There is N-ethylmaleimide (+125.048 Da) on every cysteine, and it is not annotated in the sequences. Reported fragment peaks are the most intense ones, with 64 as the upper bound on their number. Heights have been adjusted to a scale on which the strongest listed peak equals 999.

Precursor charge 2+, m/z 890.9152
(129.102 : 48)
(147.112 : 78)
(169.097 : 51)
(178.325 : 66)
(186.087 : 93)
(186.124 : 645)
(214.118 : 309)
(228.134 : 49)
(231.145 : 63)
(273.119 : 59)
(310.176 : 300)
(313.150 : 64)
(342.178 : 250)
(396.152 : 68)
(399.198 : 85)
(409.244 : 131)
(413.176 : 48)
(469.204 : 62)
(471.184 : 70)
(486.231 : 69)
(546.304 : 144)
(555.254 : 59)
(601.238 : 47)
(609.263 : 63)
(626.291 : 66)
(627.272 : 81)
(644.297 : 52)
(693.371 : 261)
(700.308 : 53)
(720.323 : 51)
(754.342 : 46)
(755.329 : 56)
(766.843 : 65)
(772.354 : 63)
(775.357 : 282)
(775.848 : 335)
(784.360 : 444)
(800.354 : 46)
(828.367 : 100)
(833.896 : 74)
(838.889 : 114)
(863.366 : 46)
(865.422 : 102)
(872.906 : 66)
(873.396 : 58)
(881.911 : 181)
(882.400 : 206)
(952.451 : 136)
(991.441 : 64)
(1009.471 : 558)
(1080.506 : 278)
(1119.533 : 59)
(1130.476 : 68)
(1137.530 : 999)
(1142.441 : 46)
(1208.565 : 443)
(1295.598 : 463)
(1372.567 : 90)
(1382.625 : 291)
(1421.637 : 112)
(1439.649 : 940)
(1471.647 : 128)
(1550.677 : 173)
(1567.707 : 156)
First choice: NVQGSSAGAGSGDFHVYK - near certain
PTMs: none; Monoisotopic mass: 1779.8176 Da; Share of listed intensity explained: 87%; Measured neutral mass: 1779.816 Da; Residues whose order the peaks leave open: G12-D13
Ion assignments: y1 +K = 147.112, y2 +Y = 310.176, y3 +V = 409.244, y4 +H = 546.304, y5 +F = 693.371, y7 +GD = 865.422, y8 +S = 952.451, y9 +G = 1009.471, y10 +A = 1080.506, y11 +G = 1137.530, y12 +A = 1208.565, y13 +S = 1295.598, y14 +S = 1382.625, y15 +G = 1439.649, y15^2 = 720.323, y16 +Q = 1567.707, y16^2 = 784.360, y17^2 +V = 833.896, b2 +NV = 214.118, b3 +Q = 342.178, b4 +G = 399.198, b5 +S = 486.231, b7 +SA = 644.297, b9 +GA = 772.354, b16 = 1471.647, y1-H2O = 129.102, y15-H2O = 1421.637, y16-NH3 = 1550.677, y16-H2O^2 = 775.357, y16-NH3^2 = 775.848, b5-NH3 = 469.204, b6-H2O = 555.254, b7-H2O = 626.291, b7-NH3 = 627.272, b9-H2O = 754.342, b9-NH3 = 755.329, a2 = 186.124, precursor-H2O^2 = 881.911, precursor-NH3^2 = 882.400, internal QG = 186.087, internal VQ = 228.134, internal QGS = 273.119

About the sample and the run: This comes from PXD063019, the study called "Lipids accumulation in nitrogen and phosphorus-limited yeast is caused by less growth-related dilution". Organisms in this study: Yarrowia lipolytica and Rhodotorula toruloides. The digestion used trypsin. Acquired with HCD fragmentation.